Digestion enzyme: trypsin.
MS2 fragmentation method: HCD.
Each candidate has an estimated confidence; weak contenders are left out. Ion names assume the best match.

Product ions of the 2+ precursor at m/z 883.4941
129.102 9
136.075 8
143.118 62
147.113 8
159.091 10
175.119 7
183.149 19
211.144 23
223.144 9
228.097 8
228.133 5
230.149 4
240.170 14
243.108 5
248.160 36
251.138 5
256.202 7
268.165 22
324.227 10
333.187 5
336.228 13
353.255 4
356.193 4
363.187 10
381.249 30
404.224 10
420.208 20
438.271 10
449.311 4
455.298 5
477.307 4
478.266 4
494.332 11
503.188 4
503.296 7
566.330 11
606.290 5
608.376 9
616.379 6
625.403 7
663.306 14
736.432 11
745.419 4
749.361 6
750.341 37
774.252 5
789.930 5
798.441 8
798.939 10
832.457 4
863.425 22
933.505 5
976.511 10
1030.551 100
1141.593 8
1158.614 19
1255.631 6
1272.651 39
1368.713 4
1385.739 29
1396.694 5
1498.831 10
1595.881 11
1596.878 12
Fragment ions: 175.119 y(1) +R, 333.187 y(3) +SA, 404.224 y(4) +A, 503.296 y(5) +V, 616.379 y(6) +I, 745.419 y(7) +E, 832.457 y(8) +S, 933.505 y(9) +T, 1030.551 y(10) +P, 1158.614 y(11) +Q, 1272.651 y(12) +N, 1385.739 y(13) +L, 1498.831 y(14) +I, 1595.881 y(15) +P, 798.441 y(15)(2+), 268.165 b(2) +[+57.0215]-LP, 381.249 b(3) +I, 494.332 b(4) +L, 608.376 b(5) +N, 736.432 b(6) +Q, 1141.593 y(11)-NH3, 1255.631 y(12)-NH3, 1368.713 y(13)-NH3, 789.930 y(15)-NH3(2+), 143.118 a(1), 240.170 a(2), 353.255 a(3), 183.149 PI-CO internal, 211.144 PI internal, 228.133 LN internal, 243.108 NQ internal, 324.227 PIL internal, 356.193 LNQ internal, 438.271 PILN internal, 566.330 PILNQ internal, 798.939 y(15)(2+) M+1, 1596.878 y(15) M+1
Top candidate: [+57.0215]-LPILNQPTSEIVASAR [moderate]
Observed mass: 1764.974 Da